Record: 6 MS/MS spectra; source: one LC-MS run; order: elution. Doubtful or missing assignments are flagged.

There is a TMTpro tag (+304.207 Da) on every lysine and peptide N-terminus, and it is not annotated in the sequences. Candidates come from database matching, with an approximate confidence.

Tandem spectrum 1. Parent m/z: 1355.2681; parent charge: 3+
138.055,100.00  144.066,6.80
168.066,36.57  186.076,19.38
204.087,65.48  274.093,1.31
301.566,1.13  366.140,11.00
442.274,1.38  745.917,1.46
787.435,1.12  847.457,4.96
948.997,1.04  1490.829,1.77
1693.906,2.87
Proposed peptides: unassigned

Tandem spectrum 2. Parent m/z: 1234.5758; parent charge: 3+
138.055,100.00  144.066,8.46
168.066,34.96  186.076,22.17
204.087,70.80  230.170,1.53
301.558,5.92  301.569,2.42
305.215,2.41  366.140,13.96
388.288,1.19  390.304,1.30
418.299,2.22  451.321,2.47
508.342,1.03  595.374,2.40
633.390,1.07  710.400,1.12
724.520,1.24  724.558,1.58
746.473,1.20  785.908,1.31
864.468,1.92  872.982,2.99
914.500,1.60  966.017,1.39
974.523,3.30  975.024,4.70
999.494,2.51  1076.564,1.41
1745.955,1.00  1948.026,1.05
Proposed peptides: {"ITNISSDDSGK with an N-glycan of about 1956 Da, composition not settled, taking the precursor as the M+1 isotope peak": "90%"}
Assignments: HexNAc fragment oxonium = 138.055, HexNAc fragment oxonium = 144.066, HexNAc-2H2O oxonium = 168.066, HexNAc-H2O oxonium = 186.076, HexNAc oxonium = 204.087, whole tag = 305.215, HexHexNAc oxonium = 366.140, a1 = 390.304, b1 = 418.299, y1 = 451.321, y2 = 508.342, y3 = 595.374, b3 = 633.390, y4 = 710.400, b4 = 746.473, Y0++ = 872.982, Y1++ = 974.523, Y1++ 13C = 975.024, y7 = 999.494, Y1 = 1948.026

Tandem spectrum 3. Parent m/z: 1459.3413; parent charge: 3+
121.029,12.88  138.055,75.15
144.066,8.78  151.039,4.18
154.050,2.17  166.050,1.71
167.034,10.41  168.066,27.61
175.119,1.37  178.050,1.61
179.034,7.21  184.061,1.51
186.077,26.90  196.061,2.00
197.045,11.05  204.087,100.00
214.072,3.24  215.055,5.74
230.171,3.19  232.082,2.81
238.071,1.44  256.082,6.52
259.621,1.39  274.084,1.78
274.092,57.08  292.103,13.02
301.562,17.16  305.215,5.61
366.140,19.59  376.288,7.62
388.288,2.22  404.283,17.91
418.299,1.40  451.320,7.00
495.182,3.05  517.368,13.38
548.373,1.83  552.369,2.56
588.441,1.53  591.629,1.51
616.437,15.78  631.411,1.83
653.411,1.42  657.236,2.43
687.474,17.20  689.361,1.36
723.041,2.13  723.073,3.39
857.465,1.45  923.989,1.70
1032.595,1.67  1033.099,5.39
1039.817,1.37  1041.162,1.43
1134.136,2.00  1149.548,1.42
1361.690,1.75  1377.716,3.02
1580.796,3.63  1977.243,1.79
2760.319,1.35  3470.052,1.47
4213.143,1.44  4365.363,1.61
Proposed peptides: {"VLVAPPSEEANTTK carrying about 2312 Da of N-glycan of unsettled composition": "90%"}
Assignments: HexNAc fragment oxonium = 138.055, HexNAc fragment oxonium = 144.066, HexNAc-2H2O oxonium = 168.066, HexNAc-H2O oxonium = 186.077, HexNAc oxonium = 204.087, whole tag = 305.215, HexHexNAc oxonium = 366.140, a1 = 376.288, b1 = 404.283, y1 = 451.320, b2 = 517.368, y2 = 552.369, a3 = 588.441, b3 = 616.437, y3 = 653.411, b4 = 687.474, y10++ = 689.361, Y0++ = 1032.595, Y1++ = 1134.136, y10 = 1377.716

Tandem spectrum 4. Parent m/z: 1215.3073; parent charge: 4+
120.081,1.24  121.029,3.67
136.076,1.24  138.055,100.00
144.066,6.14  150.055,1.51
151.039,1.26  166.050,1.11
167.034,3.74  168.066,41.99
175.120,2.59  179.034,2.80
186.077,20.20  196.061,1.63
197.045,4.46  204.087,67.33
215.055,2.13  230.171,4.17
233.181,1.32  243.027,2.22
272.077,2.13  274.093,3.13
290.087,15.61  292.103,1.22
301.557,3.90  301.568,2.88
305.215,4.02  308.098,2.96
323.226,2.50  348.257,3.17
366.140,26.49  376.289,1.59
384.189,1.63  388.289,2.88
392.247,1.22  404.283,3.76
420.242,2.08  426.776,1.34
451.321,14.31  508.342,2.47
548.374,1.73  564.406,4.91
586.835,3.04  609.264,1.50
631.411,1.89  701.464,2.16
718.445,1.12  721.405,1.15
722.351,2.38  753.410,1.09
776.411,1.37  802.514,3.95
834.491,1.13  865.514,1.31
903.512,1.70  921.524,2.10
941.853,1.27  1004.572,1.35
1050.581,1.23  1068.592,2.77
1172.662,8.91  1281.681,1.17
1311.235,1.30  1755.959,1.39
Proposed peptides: no peptide assigned

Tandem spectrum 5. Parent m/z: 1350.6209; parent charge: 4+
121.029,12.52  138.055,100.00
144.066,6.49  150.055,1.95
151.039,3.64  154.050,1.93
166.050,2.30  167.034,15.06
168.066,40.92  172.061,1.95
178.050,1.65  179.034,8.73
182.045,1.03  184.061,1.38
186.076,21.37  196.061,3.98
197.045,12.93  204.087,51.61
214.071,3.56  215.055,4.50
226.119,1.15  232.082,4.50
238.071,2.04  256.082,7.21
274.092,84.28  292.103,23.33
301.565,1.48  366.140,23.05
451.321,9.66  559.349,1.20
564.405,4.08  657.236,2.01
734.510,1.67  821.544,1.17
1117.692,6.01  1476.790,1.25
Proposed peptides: unassigned

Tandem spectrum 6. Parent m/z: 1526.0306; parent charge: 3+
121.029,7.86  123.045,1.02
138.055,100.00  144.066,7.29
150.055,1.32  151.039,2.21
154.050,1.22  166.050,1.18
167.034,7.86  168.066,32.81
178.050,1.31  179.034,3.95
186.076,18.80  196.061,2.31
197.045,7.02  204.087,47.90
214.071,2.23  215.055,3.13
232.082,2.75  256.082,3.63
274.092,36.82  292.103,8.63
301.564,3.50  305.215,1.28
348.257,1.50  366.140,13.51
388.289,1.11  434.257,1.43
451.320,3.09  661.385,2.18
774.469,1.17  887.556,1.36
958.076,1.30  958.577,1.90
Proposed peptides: no peptide assigned

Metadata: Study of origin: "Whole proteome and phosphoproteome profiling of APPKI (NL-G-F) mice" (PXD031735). The specimen is from Mus musculus. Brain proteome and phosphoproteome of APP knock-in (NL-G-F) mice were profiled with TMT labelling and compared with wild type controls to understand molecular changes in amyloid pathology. Sample conditions: material: brain. The peptides come from proteins digested with trypsin. Fragmentation was carried out by HCD, with Q Exactive HF as the instrument.